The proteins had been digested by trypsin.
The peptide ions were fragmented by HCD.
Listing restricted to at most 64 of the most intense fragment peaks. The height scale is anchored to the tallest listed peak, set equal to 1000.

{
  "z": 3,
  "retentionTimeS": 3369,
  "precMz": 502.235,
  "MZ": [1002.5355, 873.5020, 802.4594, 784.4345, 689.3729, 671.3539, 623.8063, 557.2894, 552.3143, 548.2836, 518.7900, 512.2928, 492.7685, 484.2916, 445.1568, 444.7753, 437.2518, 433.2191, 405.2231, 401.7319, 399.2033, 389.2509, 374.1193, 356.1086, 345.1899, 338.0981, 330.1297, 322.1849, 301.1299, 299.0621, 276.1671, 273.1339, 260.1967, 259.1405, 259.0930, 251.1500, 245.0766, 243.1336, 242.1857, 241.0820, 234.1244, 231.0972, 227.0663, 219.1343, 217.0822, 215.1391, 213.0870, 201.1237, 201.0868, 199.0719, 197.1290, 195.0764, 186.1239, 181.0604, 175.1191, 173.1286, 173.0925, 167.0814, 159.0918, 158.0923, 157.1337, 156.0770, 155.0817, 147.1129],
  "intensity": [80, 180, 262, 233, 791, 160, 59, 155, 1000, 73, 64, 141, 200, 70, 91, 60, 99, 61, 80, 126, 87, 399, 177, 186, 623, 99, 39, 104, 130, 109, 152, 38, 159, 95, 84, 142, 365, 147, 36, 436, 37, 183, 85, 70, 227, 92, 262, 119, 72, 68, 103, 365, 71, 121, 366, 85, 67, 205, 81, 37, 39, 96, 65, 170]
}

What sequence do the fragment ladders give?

Precursor record: m/z 502.235 | charge 3+ | neutral mass 1503.683 Da.

The y series goes from the C-terminus, and its starting value is water plus a proton (19.018):
y1 175.1191: +156.1013 = R
y2 276.1671: +101.0480 = T
y3 389.2509: +113.0838 = L/I
y4 552.3143: +163.0634 = Y
y5 689.3729: +137.0586 = H
y6 802.4594: +113.0865 = L/I
y7 873.5020: +71.0426 = A
y8 1002.5355: +129.0335 = E
Delta mass, final y ion to intact peptide (MH+): 502.15 = unidentified residues

b ions read from the N-terminal end; the starting point is a proton (1.007):
b2 259.0930: +258.0857 = tentatively E + E
b3 374.1193: +115.0263 = D

b 374.1193 plus y 1002.5355 differs from the neutral mass plus two protons by 129.04 = E

Sequence with mass gaps: <258.0857>DEEALHYLTR. Any L could be I.

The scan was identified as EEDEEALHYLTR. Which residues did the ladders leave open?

EE weighs 258.085, for the gap of 258.0857.
The peptide's calculated mass is 1503.684 Da.

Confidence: 99%
Matched peaks:
m/z 552.3143: y4
m/z 689.3729: y5
m/z 345.1899: y5(2+)
m/z 241.0820: b2-H2O
m/z 389.2509: y3
m/z 175.1191: y1
m/z 245.0766: int ED
m/z 802.4594: y6
m/z 217.0822: int ED-CO
m/z 492.7685: y8-H2O(2+)
m/z 356.1086: b3-H2O
m/z 231.0972: a2
m/z 873.5020: y7
m/z 374.1193: b3
m/z 557.2894: y9-H2O(2+)
m/z 276.1671: y2
m/z 251.1500: int LH
m/z 301.1299: int HY
m/z 401.7319: y6(2+)
m/z 322.1849: int ALH
m/z 197.1290: int LT-H2O
m/z 437.2518: y7(2+)
m/z 259.1405: y2-NH3
m/z 215.1391: int LT
m/z 445.1568: int DEEA
m/z 227.0663: int ED-H2O
m/z 259.0930: b2
m/z 1002.5355: y8
m/z 201.0868: int EA
m/z 186.1239: y3-H2O(2+)
m/z 173.0925: int EA-CO
m/z 623.8063: y10(2+)
m/z 330.1297: int EEA
m/z 273.1339: int HY-CO
m/z 158.0923: y1-NH3